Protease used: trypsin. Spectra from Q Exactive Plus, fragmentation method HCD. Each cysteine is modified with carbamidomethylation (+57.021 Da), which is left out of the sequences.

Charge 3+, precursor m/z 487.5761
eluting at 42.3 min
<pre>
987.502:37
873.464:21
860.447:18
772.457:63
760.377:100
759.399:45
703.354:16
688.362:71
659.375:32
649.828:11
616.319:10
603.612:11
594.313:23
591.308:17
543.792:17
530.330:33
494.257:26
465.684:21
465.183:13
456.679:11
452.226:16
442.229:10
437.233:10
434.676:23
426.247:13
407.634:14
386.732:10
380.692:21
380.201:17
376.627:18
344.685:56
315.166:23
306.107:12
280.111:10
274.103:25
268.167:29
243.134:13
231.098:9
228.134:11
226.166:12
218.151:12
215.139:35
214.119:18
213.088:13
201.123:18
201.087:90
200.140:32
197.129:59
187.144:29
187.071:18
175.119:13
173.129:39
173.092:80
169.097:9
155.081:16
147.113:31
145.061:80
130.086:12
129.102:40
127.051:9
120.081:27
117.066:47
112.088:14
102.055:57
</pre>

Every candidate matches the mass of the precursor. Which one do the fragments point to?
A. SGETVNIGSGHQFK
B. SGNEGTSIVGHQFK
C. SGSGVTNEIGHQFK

A, which is SGETVNIGSGHQFK. The matched b and y ions number 13 for A, 3 for B and 3 for C.

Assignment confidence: firm, 99%
Marked peaks:
ion	m/z
y7	760.377
b2	145.061
immonium E	102.055
a2	117.066
y1-H2O	129.102
y9	987.502
y1	147.113
immonium F	120.081
y9^2	494.257
b3	274.103
y11^2	594.313
TVN internal	315.166
y7^2	380.692
y8	873.464
y10^2	543.792
y6	703.354
y1-NH3	130.086
y12-H2O^2	649.828
y5	616.319
y8^2	437.233
b2-H2O	127.051